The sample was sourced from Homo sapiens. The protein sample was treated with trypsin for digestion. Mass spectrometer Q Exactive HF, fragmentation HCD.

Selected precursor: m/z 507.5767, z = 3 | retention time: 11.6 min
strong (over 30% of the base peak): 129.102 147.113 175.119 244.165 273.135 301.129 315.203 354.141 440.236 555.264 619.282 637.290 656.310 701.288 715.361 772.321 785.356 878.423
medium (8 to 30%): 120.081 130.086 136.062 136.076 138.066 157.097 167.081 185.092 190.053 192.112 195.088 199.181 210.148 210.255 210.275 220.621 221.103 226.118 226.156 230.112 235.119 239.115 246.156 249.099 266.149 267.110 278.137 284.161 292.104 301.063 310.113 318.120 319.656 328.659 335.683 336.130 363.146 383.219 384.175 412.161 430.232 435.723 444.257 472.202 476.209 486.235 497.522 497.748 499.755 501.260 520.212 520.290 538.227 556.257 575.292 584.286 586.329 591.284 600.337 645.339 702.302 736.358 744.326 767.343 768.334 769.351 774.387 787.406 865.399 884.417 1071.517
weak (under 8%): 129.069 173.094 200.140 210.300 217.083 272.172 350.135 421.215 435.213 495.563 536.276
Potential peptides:
1. DTHPSVVETDGHAR | 0.99
Modified residues: none | Chemical formula: C62H97N21O24 | Monoisotopic mass: 1519.7015 Da | Error: +4.4 ppm | Share of listed intensity explained: 41% | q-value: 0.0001 | Protein: Rho guanine nucleotide exchange factor 5 (ARHGEF5, Q12774) | Protein positions: 734-747 | Taxon: Homo sapiens | Neutral mass: 1519.708 Da | Order not fixed by the main ion series: D1-T2, P4-S5
What each peak is:
y(4)	440.236
y(6)	656.310
y(7)	785.356
b(3)	354.141
b(6)	637.290
y(5)	555.264
b(6)-H2O	619.282
y(1)	175.119
internal DGH	310.113
b(7)	736.358
b(3)-H2O	336.130
y(8)	884.417
y(4)^2+	220.621
y(2)	246.156
b(5)	538.227
internal PSV	284.161
y(7)-H2O	767.343
y(7)-H2O^2+	384.175
y(3)	383.219
b(8)	865.399
y(5)^2+	278.137
internal PSV-H2O	266.149
y(6)-H2O^2+	319.656
y(11)^2+	584.286
b(5)-H2O	520.212
y(6)^2+	328.659
y(3)^2+	192.112
y(11)-H2O^2+	575.292
y(7)-NH3	768.334
b(2)	217.083